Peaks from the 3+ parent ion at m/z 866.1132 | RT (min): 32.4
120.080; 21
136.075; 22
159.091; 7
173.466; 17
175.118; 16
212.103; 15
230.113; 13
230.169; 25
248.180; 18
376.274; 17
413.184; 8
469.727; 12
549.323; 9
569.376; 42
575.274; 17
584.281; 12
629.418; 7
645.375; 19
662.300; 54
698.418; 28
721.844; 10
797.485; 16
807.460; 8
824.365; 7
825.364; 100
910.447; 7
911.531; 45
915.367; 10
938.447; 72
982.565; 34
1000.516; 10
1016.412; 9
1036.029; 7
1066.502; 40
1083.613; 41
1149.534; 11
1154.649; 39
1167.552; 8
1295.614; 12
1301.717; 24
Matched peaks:
120.080 → imm. F
136.075 → imm. Y
175.118 → y1
212.103 → internal QT-18
230.113 → internal QT
230.169 → cleaved tag
569.376 → y5
662.300 → b4
698.418 → y6
797.485 → y7
825.364 → b5
910.447 → a6
911.531 → y8
938.447 → b6
982.565 → y9
1066.502 → b7
1083.613 → y10
1149.534 → b8-18
1154.649 → y11
1167.552 → b8
1295.614 → b9
1301.717 → y12
Call: [+229.1629]-DAMDYLQTQFATANVEPVVVR [firm, 99%]
PTMs: a TMT 6/10/11-plex tag on the N-terminus; Formula: C112[13C]4H183N28[15N]O36S; Theoretical neutral mass: 2595.3206 Da; Error: -1.1 ppm; Explained intensity: 77%; Cleavages seen: 14 of 20; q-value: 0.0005; Protein: KH RNA-binding domain-containing protein (CTHT_0029580, G0S8E3); Position in protein: 782-802; Protein's organism: Chaetomium thermophilum; Neutral mass: 2595.318 Da; Residues whose order the peaks leave open: D1-D4, P17-V20

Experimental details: Sample organism: Thermochaetoides thermophila. Sample conditions: strain: CGMCC 3.17990; material: mycelium; medium: CCM medium; time: 3 days growth; temperature: 30, 50 and 55 °C mixed in one TMT set; fraction: 5. The digest was prepared with trypsin. Instrument: Q Exactive Plus (fragmentation by HCD).